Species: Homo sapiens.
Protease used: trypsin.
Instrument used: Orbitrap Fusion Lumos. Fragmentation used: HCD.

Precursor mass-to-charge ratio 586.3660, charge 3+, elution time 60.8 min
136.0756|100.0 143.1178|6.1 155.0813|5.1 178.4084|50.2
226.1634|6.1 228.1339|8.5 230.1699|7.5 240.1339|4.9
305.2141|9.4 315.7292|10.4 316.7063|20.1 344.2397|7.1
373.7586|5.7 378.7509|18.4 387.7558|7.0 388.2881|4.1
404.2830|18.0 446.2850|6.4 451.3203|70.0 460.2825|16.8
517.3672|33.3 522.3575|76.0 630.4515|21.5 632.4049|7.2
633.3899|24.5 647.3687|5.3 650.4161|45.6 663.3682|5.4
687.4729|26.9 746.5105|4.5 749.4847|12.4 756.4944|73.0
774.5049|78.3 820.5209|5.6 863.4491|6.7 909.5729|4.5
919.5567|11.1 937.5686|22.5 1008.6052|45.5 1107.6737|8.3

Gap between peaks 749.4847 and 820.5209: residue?
Gap: 71.0362 | Match: alanine (A) | Residue mass: 71.0371

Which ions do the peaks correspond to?
451.32: y1+, 226.16: y1++, 522.36: y2+, 650.42: y3+, 749.48: y4+, 820.52: y5+, 404.28: b1+, 517.37: b2+, 630.45: b3+, 687.47: b4+, 774.50: b5+, 937.57: b6+, 1008.61: b7+, 1107.67: b8+, 632.40: y3-H2O+, 633.39: y3-NH3+, 756.49: b5-H2O+, 919.56: b6-H2O+, 746.51: a5+, 909.57: a6+, 228.13: int. VQ, 136.08: Y immonium, 305.21: intact tag

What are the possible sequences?
(+304.21)-VLLGSYAVQAK(+304.21)
ID confidence: secure

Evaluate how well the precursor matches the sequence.
Error +1.0 ppm vs. calculated m/z 586.3654.

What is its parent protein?
Ezrin (EZR, P15311), residues 123 to 133.

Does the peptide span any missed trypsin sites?
No site was missed.